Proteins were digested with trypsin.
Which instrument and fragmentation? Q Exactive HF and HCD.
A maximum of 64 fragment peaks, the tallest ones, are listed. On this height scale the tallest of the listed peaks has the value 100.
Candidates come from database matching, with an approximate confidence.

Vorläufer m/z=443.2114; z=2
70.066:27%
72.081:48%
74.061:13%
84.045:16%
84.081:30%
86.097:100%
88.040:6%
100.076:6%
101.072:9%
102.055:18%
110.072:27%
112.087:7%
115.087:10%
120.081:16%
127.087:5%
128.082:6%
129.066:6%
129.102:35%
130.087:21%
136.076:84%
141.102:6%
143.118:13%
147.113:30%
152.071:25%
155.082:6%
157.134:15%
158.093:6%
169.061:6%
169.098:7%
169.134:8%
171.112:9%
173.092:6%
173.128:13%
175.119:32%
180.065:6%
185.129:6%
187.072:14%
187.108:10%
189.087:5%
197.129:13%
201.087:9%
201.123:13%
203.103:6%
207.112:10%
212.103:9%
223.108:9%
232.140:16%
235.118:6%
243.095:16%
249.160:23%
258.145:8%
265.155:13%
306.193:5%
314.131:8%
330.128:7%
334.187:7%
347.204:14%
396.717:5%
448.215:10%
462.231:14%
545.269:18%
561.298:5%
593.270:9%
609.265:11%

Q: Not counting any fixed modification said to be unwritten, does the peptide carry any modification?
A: Yes. Mods: oxidation on M3.

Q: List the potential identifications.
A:
  YLM(ox)DATR	95%

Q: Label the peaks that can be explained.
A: 175.119 [y1], 347.204 [y3], 462.231 [y4], 609.265 [y5], 158.093 [y1-17], 223.108 [y4-17^2], 545.269 [y5-64], 249.160 [a2], 74.061 [T immonium], 86.097 [L/I immonium], 88.040 [D immonium], 112.087 [R-17 immonium], 136.076 [Y immonium]

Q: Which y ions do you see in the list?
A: y1, y3, y4 and y5.

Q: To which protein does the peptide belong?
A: Probable NADH dehydrogenase [ubiquinone] 1 alpha subcomplex subunit 12 (ndua-12, Q9N2W7, Caenorhabditis elegans), residues 33 to 39.